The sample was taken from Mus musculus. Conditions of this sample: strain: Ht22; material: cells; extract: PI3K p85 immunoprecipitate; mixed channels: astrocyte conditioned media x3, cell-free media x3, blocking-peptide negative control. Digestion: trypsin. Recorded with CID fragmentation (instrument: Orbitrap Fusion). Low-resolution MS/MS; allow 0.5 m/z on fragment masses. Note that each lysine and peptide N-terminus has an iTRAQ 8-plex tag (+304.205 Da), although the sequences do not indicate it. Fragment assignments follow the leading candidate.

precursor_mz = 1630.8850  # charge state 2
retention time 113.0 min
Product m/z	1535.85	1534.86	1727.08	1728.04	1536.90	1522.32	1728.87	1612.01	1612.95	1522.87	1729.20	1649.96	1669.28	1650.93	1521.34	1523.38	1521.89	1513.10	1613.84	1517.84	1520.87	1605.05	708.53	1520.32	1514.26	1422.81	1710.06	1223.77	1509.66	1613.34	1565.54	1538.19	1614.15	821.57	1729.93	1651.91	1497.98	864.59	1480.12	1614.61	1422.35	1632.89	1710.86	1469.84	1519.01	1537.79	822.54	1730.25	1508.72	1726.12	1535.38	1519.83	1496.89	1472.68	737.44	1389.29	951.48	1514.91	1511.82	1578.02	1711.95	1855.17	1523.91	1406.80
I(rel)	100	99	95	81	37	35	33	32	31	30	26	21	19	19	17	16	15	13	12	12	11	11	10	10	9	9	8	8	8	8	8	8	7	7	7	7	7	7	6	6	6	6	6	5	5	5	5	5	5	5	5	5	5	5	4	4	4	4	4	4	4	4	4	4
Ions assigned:
708.53 y4+
821.57 y5+ +L
1534.86 y12+
1649.96 y13+ +D
864.59 b5+
951.48 b6+ +S
1496.89 b8+ +LK
1612.01 b9+ +D
1727.08 b10+ +D
1517.84 y12-NH3+
1632.89 y13-NH3+
1710.06 b10-NH3+
1519.01 y12-NH3+ isotope
1612.95 b9+ isotope
1650.93 y13+ isotope
1710.86 b10-NH3+ isotope
1728.04 b10+ isotope
Top hit: NGFIQSLKDDPSQSTNVLGEAK (confidence 90%)
Mods: only the fixed ones | Theoretical neutral mass: 3259.7816 Da | Matched intensity: 44% | Measured neutral mass: 3259.755 Da